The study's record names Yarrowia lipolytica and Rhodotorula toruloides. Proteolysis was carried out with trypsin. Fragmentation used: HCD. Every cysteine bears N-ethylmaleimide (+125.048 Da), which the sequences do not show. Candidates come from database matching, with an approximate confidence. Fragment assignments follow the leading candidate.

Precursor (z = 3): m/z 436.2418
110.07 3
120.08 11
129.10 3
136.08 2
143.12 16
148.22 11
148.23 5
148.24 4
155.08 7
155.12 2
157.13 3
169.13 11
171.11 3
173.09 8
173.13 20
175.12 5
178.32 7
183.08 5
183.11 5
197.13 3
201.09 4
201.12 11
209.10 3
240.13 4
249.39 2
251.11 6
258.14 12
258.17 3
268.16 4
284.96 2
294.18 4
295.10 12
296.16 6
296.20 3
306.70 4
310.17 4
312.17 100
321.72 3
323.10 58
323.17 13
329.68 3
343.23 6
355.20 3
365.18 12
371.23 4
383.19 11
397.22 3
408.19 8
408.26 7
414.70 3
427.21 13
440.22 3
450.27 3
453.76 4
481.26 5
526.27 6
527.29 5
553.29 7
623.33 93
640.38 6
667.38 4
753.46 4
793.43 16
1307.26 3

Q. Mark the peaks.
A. 175.12 is y1 +R; 427.21 is y3 +DH; 526.27 is y4 +V; 623.33 is y5 +P; 312.17 is y5++; 793.43 is y7 +GI; 397.22 is y7++; 453.76 is y8++ +I; 201.09 is b2 +EA; 183.08 is b2-H2O; 296.16 is b3-H2O; 383.19 is b4-H2O; 553.29 is b6-H2O; 173.09 is a2; 143.12 is int(IG-CO); 169.13 is int(PV-CO); 171.11 is int(IG); 173.13 is int(LS-CO); 183.11 is int(LS-H2O); 197.13 is int(PV); 201.12 is int(LS); 240.13 is int(SIG-H2O); 258.14 is int(SIG); 268.16 is int(GIP); 371.23 is int(LSIG); 110.07 is Imm-H

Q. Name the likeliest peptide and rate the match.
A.
1. EALSIGIPVDHR, probability 99%